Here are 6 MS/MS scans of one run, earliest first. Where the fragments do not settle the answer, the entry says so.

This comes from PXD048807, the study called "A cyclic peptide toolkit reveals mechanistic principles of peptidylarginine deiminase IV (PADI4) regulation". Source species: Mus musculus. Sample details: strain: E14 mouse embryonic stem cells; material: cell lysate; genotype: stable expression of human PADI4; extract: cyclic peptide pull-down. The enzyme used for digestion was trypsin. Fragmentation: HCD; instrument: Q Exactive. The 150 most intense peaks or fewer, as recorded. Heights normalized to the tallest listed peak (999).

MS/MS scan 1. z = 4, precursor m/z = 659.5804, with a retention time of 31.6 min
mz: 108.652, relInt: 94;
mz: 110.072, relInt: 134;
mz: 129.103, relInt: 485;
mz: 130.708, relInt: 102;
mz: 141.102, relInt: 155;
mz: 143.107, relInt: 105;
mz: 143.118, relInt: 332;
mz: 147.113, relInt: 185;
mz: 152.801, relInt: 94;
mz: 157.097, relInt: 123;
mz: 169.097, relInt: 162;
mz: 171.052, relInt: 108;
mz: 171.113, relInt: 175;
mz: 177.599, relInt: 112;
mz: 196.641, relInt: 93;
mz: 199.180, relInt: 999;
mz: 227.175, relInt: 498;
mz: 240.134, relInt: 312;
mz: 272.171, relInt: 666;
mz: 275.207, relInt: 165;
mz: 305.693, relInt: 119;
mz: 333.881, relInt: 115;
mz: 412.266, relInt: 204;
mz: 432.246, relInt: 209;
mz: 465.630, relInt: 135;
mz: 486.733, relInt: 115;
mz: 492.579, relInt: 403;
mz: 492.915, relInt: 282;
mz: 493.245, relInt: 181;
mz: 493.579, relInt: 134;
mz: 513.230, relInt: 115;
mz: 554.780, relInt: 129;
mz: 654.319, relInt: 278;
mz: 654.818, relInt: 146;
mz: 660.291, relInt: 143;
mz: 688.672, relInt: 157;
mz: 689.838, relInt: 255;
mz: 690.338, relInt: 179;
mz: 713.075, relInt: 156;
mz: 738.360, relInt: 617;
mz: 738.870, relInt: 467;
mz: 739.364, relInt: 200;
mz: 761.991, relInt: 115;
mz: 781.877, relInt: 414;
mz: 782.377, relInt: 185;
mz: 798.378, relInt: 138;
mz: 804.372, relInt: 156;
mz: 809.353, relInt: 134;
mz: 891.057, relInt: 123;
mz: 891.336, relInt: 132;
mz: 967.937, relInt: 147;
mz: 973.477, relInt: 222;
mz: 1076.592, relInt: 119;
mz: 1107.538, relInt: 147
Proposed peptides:
- LLESEKGDTVSPAAEEDSGGHIHKK via the M+1 peak (high)
Backbone bonds with an ion: 10 of 24 | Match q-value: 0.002 | Protein's organism: Mus musculus | Order taken from the database: E3-T9, A14-D17, S18-I22
Marked peaks:
- y1 +K, 147.113
- y2 +K, 275.207
- y3 +H, 412.266
- y8++, 432.246
- y12++, 654.319
- y13++ +A, 689.838
- y14++ +P, 738.360
- y14+++, 492.579
- y15++ +S, 781.877
- b2 +LL, 227.175
- b9, 973.477
- y1-H2O, 129.103
- a2, 199.180
- internal PA-CO, 141.102
- internal PA, 169.097
- internal PAA, 240.134
- imm H, 110.072
- y14+++ M+1, 492.915
- y14+++ M+2, 493.245
- y14+++ M+3, 493.579
- y12++ M+1, 654.818
- y13++ M+1, 690.338
- y15++ M+1, 782.377

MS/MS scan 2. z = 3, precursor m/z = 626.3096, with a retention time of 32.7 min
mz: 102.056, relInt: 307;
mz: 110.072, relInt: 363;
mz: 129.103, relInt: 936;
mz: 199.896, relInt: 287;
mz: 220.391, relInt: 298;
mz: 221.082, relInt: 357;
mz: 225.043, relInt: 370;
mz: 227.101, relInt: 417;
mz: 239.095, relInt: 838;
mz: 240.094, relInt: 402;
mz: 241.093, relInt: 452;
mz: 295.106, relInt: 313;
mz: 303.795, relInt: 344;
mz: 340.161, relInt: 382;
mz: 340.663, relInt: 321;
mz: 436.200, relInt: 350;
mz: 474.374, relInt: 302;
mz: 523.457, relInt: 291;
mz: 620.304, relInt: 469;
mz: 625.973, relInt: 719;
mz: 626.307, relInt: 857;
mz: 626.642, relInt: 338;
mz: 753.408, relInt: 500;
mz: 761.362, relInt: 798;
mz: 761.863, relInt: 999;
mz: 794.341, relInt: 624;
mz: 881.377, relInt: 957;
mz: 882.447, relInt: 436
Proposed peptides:
- KPEPSTLEISDDKC[+57.0215]TR via the M+1 peak (high)
Backbone bonds with an ion: 7 of 15 | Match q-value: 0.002 | Protein's organism: Mus musculus | Order taken from the database: K1-E3, P4-L7, D12-K13, C14-R16
Marked peaks:
- y3 +C[+57.0215]TR, 436.200
- y5++ +DK, 340.161
- y6 +D, 794.341
- y7 +S, 881.377
- y13++, 761.362
- b7, 753.408
- b8 +E, 882.447
- precursor-NH3+++, 620.304
- precursor+++, 625.973
- imm E, 102.056
- y5++ M+1, 340.663
- precursor+++ M+1, 626.307
- precursor+++ M+2, 626.642
- y13++ M+1, 761.863

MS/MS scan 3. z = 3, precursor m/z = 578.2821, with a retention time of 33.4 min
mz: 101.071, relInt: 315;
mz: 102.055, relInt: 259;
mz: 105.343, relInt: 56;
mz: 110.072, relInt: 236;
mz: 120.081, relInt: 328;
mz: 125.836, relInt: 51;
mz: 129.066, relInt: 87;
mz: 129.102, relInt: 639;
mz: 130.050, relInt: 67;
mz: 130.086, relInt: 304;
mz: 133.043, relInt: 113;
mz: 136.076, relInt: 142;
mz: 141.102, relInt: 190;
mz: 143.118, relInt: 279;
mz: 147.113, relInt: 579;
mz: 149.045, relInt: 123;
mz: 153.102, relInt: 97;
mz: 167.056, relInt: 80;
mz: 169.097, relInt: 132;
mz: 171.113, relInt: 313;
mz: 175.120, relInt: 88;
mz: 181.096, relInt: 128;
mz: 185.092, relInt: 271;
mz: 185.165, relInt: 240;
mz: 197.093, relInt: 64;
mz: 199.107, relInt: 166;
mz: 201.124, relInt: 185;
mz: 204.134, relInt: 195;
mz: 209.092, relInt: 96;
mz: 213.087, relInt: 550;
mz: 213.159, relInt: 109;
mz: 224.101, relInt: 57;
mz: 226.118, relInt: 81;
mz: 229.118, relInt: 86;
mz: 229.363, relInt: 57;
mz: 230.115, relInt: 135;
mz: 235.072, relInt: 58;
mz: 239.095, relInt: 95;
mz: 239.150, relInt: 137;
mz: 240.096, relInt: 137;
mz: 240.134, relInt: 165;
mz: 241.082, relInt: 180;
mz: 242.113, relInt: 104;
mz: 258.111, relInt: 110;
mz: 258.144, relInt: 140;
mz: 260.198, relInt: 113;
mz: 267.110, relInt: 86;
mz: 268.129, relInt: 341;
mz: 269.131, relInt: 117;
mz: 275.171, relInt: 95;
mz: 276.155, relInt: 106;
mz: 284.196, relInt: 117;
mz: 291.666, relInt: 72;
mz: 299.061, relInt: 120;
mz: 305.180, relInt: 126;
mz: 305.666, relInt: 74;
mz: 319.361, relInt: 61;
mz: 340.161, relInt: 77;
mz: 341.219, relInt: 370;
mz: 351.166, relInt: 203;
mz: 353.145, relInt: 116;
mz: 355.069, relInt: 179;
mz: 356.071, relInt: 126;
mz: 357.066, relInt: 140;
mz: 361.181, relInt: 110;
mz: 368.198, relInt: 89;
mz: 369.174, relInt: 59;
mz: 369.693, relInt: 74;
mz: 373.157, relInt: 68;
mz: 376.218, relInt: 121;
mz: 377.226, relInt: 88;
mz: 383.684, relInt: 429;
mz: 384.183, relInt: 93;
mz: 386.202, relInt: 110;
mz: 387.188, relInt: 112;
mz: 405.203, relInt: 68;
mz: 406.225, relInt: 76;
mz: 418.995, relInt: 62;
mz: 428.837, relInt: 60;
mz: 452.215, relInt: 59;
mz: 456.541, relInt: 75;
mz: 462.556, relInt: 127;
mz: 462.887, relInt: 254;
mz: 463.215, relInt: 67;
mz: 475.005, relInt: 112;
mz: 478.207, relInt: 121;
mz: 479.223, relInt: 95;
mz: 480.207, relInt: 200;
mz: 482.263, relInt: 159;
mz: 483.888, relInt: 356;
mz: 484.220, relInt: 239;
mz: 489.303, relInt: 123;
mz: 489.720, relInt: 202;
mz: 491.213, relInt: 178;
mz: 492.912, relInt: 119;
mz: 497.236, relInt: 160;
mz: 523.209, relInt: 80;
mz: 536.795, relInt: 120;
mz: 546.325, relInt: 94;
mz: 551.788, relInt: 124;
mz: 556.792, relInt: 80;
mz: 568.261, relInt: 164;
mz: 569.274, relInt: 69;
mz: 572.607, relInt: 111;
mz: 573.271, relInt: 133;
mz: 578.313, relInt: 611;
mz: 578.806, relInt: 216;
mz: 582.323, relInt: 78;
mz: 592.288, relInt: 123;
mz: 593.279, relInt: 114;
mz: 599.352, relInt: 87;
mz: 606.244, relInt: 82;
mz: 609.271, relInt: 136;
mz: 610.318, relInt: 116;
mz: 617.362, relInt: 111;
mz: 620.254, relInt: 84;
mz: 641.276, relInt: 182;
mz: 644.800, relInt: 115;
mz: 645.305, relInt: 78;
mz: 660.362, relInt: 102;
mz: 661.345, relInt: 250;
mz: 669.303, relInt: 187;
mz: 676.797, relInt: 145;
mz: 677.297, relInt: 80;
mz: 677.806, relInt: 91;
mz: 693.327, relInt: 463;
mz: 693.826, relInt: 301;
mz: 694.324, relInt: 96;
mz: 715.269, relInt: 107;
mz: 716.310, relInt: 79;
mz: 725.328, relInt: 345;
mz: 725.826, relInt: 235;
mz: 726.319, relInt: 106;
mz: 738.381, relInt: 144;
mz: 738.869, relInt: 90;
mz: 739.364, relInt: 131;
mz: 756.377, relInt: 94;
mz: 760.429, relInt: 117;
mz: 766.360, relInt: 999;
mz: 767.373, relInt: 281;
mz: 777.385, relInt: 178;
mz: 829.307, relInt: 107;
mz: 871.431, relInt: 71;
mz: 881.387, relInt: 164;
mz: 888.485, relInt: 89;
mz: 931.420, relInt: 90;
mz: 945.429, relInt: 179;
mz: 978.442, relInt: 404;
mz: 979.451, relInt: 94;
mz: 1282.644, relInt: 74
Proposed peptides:
- GLIPAGTQHSM[+31.9898]MATTGK (very low)
- GLIPAGTQHSMM[+31.9898]ATTGK (very low)
The site of the modification is ambiguous.
Marked peaks for the first candidate:
- y1 +K, 147.113
- y2 +G, 204.134
- y3 +T, 305.180
- y4 +T, 406.225
- y12++, 641.276
- y13++ +A, 676.797
- y14++ +P, 725.328
- y14+++, 483.888
- b2 +GL, 171.113
- b3 +I, 284.196
- y1-H2O, 129.102
- y1-NH3, 130.086
- y14-H2O++, 716.310
- b2-H2O, 153.102
- a2, 143.118
- precursor-NH3+++, 572.607
- imm Q, 101.071
- imm H, 110.072
- y14+++ M+1, 484.220
- y13++ M+1, 677.297
- y14++ M+1, 725.826

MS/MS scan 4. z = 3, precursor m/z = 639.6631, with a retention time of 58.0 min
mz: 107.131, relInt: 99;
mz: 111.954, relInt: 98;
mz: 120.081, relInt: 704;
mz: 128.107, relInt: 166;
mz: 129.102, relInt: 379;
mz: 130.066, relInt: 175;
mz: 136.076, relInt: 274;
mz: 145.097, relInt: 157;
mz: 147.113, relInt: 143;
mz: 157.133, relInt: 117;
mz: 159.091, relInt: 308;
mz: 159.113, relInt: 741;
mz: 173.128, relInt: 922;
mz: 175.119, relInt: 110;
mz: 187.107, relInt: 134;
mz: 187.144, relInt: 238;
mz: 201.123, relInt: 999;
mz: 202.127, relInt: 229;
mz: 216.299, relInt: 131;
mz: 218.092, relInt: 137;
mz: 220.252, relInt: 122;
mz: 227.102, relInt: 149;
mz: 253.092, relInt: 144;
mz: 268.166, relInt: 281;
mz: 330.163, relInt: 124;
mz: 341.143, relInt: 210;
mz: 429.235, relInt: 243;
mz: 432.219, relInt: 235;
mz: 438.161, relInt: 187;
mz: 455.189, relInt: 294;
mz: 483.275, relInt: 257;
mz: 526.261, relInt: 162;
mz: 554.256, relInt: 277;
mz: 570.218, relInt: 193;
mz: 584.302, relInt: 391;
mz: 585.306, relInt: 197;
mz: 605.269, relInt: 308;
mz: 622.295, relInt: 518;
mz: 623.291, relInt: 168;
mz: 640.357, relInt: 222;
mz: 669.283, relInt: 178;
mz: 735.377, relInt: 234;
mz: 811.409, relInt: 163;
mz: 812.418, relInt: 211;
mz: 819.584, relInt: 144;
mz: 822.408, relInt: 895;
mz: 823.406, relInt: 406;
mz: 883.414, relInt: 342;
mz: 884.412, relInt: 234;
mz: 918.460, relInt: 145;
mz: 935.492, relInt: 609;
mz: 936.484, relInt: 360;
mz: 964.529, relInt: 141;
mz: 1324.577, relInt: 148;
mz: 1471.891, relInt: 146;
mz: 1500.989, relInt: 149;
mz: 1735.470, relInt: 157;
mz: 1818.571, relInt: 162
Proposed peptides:
- VTIDPENNVISIW[+3.9949]NNGK (high)
Precursor error: +1.8 ppm | Backbone bonds with an ion: 9 of 16 | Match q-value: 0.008 | Protein's organism: Mus musculus | Order taken from the database: V1-T2, I3-D4, P5-N8, N14-G16
Marked peaks:
- y1 +K, 147.113
- y4 +NNG, 432.219
- y5 +W[+3.9949], 622.295
- y6 +I, 735.377
- y7 +S, 822.408
- y8 +I, 935.492
- b2 +VT, 201.123
- b4 +ID, 429.235
- b8, 883.414
- y1-H2O, 129.102
- y2-NH3, 187.107
- y5-NH3, 605.269
- y8-NH3, 918.460
- a2, 173.128
- internal PE, 227.102
- internal TID, 330.163
- internal PEN, 341.143
- internal PENN, 455.189
- internal PENNV, 554.256
- imm W, 159.091
- b2 M+1, 202.127
- y7 M+1, 823.406
- b8 M+1, 884.412

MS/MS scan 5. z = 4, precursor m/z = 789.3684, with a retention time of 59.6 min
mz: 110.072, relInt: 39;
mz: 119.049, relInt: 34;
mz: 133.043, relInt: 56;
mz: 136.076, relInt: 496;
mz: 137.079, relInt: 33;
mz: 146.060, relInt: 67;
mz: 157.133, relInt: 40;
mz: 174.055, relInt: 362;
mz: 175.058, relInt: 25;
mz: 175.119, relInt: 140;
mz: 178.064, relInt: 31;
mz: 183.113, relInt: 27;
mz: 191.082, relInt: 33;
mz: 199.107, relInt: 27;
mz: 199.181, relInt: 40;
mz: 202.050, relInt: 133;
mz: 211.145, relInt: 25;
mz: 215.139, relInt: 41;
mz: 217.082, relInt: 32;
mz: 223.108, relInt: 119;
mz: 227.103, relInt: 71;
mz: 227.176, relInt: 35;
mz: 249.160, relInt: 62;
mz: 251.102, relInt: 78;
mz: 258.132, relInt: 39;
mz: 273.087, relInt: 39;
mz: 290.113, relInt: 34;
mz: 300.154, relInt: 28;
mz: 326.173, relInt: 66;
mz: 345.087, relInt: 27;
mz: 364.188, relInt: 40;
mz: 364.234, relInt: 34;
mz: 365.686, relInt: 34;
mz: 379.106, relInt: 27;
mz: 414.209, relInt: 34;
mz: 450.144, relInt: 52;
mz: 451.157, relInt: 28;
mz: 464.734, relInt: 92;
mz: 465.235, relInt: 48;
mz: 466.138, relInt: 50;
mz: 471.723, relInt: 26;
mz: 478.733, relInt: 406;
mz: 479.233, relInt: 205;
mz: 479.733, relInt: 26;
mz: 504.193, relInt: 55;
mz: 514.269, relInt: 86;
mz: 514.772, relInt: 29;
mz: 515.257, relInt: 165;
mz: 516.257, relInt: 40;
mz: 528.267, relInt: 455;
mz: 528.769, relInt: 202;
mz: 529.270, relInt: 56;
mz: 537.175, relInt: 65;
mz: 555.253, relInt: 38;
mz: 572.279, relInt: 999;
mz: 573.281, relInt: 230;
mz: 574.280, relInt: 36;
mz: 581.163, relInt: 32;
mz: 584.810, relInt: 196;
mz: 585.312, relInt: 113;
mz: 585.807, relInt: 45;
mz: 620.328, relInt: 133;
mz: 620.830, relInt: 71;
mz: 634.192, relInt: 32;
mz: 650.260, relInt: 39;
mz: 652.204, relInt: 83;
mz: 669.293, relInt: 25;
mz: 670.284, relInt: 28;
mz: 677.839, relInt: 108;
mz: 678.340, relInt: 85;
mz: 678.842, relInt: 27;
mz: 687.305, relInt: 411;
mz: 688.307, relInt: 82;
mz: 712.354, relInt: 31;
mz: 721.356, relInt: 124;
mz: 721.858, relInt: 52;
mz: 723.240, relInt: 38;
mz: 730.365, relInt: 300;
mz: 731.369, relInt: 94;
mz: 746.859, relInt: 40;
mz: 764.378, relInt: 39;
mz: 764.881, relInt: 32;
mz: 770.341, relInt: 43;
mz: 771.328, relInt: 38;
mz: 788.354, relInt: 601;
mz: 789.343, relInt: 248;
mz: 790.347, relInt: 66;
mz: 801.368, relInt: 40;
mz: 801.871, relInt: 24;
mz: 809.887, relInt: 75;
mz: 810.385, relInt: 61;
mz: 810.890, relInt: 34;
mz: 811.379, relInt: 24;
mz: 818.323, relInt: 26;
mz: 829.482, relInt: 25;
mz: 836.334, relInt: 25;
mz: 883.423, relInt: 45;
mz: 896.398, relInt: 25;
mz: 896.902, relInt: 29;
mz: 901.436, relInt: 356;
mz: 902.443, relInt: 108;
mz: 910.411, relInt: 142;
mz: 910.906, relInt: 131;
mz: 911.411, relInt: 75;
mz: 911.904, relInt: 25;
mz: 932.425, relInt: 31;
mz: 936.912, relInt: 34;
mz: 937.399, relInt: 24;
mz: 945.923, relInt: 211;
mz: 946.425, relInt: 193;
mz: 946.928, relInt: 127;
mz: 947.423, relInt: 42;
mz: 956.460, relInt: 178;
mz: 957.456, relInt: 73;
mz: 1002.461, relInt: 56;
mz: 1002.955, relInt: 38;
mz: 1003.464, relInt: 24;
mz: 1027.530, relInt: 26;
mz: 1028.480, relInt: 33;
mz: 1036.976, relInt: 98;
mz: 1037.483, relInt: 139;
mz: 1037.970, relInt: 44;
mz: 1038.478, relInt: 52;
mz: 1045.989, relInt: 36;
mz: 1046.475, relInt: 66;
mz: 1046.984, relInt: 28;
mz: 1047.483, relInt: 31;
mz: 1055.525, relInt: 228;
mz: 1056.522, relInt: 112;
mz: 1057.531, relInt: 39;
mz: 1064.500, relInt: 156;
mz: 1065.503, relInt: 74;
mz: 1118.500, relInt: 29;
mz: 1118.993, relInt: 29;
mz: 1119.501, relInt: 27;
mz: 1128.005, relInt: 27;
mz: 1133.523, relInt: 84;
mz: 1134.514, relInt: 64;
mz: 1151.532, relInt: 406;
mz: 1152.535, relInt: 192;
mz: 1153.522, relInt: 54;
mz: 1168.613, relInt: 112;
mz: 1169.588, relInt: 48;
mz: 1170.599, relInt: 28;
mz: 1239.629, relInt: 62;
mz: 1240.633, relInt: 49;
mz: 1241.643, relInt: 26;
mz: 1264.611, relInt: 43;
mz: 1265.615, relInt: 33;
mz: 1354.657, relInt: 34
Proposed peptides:
- LLHHNDPEVLADSC[+57.0215]W[+31.9898]AISYLTDGPNER (high)
Precursor error: -0.5 ppm | Backbone bonds with an ion: 20 of 26 | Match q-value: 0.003 | Protein's organism: Mus musculus | Order taken from the database: H4-D6, L20-T21, P24-E26
Marked peaks:
- y1 +R, 175.119
- y4 +PNE, 515.257
- y4++, 258.132
- y5 +G, 572.279
- y6 +D, 687.305
- y8 +LT, 901.436
- y9 +Y, 1064.500
- y10 +S, 1151.532
- y11 +I, 1264.611
- b2 +LL, 227.176
- b3 +H, 364.234
- b6 +HND, 730.365
- b6++, 365.686
- b7++ +P, 414.209
- b8 +E, 956.460
- b8++, 478.733
- b9 +V, 1055.525
- b9++, 528.267
- b10 +L, 1168.613
- b10++, 584.810
- b11++ +A, 620.328
- b12 +D, 1354.657
- b12++, 677.839
- b13++ +S, 721.356
- b14++ +C[+57.0215], 801.368
- b15++ +W[+31.9898], 910.411
- b16++ +A, 945.923
- b17++ +I, 1002.461
- b18++ +S, 1045.989
- y5-NH3, 555.253
- y6-H2O, 669.293
- y6-NH3, 670.284
- y7-H2O, 770.341
- y7-NH3, 771.328
- y8-H2O, 883.423
- y10-H2O, 1133.523
- b6-H2O, 712.354
- b16-H2O++, 936.912
- b18-H2O++, 1036.976
- b18-NH3++, 1037.483
- b19-H2O++, 1118.500
- a2, 199.181
- a9, 1027.530
- internal PE-CO, 199.107
- internal LT, 215.139
- internal TD, 217.082
- internal SY-CO, 223.108
- internal PE, 227.103
- internal SY, 251.102
- internal W[+31.9898]A, 290.113
- internal LAD, 300.154
- internal PEV, 326.173
- internal ISY, 364.188
- internal C[+57.0215]W[+31.9898], 379.106
- internal C[+57.0215]W[+31.9898]A, 450.144
- internal SYLT, 465.235
- internal SC[+57.0215]W[+31.9898], 466.138
- internal HHND, 504.193
- internal SC[+57.0215]W[+31.9898]A, 537.175
- internal DSC[+57.0215]W[+31.9898], 581.163
- imm H, 110.072
- imm C(cam), 133.043
- imm Y, 136.076
- imm Y M+1, 137.079
- b8++ M+1, 479.233
- b8++ M+2, 479.733
- y4 M+1, 516.257
- b9++ M+1, 528.769
- b9++ M+2, 529.270
- y5 M+1, 573.281
- y5 M+2, 574.280
- b10++ M+1, 585.312
- b11++ M+1, 620.830
- b12++ M+1, 678.340
- b12++ M+2, 678.842
- y6 M+1, 688.307
- b13++ M+1, 721.858
- b6 M+1, 731.369
- b14++ M+1, 801.871
- y8 M+1, 902.443
- b15++ M+1, 910.906
- b15++ M+2, 911.411
- b16++ M+1, 946.425
- b16++ M+2, 946.928
- b16++ M+3, 947.423
- b8 M+1, 957.456
- b17++ M+1, 1002.955
- b17++ M+2, 1003.464
- b9 M+1, 1056.522
- b9 M+2, 1057.531
- y9 M+1, 1065.503
- b19-H2O++ M+1, 1118.993
- b19-H2O++ M+2, 1119.501
- y10 M+1, 1152.535
- y11 M+1, 1265.615

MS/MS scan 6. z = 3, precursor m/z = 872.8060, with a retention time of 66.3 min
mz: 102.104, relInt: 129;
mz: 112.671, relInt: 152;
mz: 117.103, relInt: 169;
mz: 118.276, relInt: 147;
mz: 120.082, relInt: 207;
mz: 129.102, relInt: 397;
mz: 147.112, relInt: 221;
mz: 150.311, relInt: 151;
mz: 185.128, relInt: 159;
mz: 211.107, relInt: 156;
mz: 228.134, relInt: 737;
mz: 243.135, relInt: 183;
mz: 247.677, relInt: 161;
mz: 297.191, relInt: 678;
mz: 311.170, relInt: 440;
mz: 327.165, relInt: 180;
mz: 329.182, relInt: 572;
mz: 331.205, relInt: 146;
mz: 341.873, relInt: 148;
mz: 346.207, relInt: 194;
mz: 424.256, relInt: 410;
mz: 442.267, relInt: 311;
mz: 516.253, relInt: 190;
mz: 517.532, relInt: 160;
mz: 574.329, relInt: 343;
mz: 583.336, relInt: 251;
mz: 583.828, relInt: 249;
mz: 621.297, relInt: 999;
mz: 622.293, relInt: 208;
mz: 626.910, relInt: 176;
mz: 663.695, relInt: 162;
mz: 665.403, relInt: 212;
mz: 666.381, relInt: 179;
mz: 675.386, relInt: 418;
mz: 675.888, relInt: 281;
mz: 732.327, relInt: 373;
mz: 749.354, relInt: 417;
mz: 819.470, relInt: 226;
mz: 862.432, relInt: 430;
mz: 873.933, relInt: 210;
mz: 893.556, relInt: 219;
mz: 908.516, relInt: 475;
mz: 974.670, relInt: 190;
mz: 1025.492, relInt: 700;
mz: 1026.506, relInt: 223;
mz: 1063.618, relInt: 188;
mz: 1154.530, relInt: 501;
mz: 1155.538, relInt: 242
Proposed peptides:
- VQTLPAKPSAATLALEYLQGW[+31.9898]AQK (high)
Precursor error: +0.1 ppm | Backbone bonds with an ion: 12 of 23 | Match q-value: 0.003 | Protein's organism: Mus musculus | Order taken from the database: V1-Q2, P5-T12, L13-A14, G20-W21, A22-Q23
Marked peaks:
- y1 +K, 147.112
- y3 +AQ, 346.207
- y5 +GW[+31.9898], 621.297
- y6 +Q, 749.354
- y7 +L, 862.432
- y8 +Y, 1025.492
- y9 +E, 1154.530
- b2 +VQ, 228.134
- b3 +T, 329.182
- b4 +L, 442.267
- b12++, 583.336
- b14++ +LA, 675.386
- y1-H2O, 129.102
- y6-NH3, 732.327
- b2-NH3, 211.107
- b3-H2O, 311.170
- b4-H2O, 424.256
- b12-H2O++, 574.329
- b14-H2O++, 666.381
- internal LA, 185.128
- internal LE, 243.135
- internal PAK, 297.191
- internal PSAA, 327.165
- b14++ M+1, 675.888
- y9 M+1, 1155.538